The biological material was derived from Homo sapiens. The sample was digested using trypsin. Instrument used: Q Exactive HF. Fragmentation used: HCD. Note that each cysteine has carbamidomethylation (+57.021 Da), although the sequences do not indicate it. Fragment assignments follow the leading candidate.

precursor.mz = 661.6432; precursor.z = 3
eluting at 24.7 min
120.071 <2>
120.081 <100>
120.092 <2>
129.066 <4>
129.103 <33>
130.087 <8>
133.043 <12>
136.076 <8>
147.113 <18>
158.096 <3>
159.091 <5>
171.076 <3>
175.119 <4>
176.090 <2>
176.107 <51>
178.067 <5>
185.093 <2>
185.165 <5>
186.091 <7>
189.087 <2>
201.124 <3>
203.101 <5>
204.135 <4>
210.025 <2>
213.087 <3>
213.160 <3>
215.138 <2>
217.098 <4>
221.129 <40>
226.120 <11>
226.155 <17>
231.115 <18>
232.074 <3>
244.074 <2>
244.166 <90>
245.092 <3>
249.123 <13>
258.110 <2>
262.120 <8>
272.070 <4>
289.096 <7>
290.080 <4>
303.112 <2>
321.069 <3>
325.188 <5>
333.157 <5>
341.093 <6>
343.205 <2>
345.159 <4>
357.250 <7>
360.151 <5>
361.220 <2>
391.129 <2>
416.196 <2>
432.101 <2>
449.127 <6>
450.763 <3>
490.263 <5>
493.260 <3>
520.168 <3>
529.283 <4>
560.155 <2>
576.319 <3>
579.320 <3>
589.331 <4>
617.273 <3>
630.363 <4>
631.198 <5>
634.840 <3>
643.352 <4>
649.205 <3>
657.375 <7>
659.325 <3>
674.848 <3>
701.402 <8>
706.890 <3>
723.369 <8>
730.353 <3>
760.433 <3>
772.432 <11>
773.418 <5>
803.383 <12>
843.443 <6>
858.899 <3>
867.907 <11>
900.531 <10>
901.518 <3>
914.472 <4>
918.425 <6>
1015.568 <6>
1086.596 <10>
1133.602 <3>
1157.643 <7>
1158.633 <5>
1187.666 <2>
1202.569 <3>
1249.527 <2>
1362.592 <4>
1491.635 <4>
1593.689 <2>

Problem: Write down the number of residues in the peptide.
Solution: 17 residues in total.

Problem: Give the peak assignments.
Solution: Imm-F at 120.081, y2 at 244.166, a2 at 221.129, y1-H2O at 129.103, b2-H2O at 231.115, y1 at 147.113, y2-H2O at 226.155, b2 at 249.123, Imm-C(cam) at 133.043, y14^2 at 803.383, y7 at 772.432, y15^2 at 867.907, y8 at 900.531, y10 at 1086.596, y1-NH3 at 130.087, y6 at 701.402, y13^2 at 723.369, y11 at 1157.643, y3 at 357.250, internal-CQ at 289.096, y16^2 at 918.425, y9 at 1015.568, internal-CCQ at 449.127, b3-H2O at 360.151, internal-EC at 290.080, y5 at 630.363, internal-ACL at 345.159, y12^2 at 643.352, internal-EC-H2O at 272.070, internal-CCQA at 520.168, y11^2 at 579.320, y15-H2O^2 at 858.899, internal-CC at 321.069, internal-AC at 232.074, y12-NH3^2 at 634.840, y8^2 at 450.763, internal-AAD at 258.110, internal-AACL at 416.196, internal-TEC at 391.129, internal-AAC at 303.112

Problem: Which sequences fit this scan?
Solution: FTECCQAADKAACLLPK
Certainty: very strong, 99%